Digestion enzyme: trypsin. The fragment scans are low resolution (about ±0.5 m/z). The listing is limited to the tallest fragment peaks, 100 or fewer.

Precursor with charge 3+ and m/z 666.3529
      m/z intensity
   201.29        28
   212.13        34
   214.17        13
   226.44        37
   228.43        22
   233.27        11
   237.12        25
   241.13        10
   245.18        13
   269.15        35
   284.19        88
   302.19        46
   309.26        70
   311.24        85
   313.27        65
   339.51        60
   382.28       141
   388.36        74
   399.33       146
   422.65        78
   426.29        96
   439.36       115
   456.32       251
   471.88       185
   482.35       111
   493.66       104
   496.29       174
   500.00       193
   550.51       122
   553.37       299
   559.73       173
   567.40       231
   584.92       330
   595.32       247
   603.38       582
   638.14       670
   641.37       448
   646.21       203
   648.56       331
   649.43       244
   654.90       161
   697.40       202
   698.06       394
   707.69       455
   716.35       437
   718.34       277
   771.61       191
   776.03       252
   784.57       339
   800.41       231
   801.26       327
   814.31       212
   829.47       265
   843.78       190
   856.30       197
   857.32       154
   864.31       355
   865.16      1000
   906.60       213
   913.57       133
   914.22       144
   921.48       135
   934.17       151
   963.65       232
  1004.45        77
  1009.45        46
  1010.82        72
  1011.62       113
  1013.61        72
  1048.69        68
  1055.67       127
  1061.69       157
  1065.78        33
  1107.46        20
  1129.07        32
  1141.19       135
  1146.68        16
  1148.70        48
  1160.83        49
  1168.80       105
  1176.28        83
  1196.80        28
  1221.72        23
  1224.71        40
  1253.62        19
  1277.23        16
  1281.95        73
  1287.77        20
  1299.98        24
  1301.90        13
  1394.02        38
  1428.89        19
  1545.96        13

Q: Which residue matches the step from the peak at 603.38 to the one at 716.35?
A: The residue matching the gap of 112.97 is leucine or isoleucine (L/I), residue mass 113.08.

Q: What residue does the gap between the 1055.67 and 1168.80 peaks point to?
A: The observed gap, 113.13, agrees with the residue mass of leucine or isoleucine (L/I), 113.08.

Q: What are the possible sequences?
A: AVEDFK[+8.0142]DLEIILFGDEK[+8.0142] [98%]

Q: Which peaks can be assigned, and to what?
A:
284.19 → y2
302.19 → y5++
399.33 → y3
456.32 → y4
471.88 → y8++
584.92 → b10++
603.38 → y5
641.37 → b11++
698.06 → b12++
716.35 → y6
718.34 → y12++
771.61 → b13++
800.41 → b14++
829.47 → y7
914.22 → y15++
963.65 → y16++
1055.67 → b9
1168.80 → b10

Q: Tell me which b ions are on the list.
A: b9, b10, b11, b12, b13 and b14.

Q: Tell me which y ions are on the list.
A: y2, y3, y4, y5, y6, y7, y8, y12, y15 and y16.

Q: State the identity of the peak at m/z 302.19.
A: For m/z 302.19, the assignment is y5++: the last 5 residues (FGDEK), charge 2+.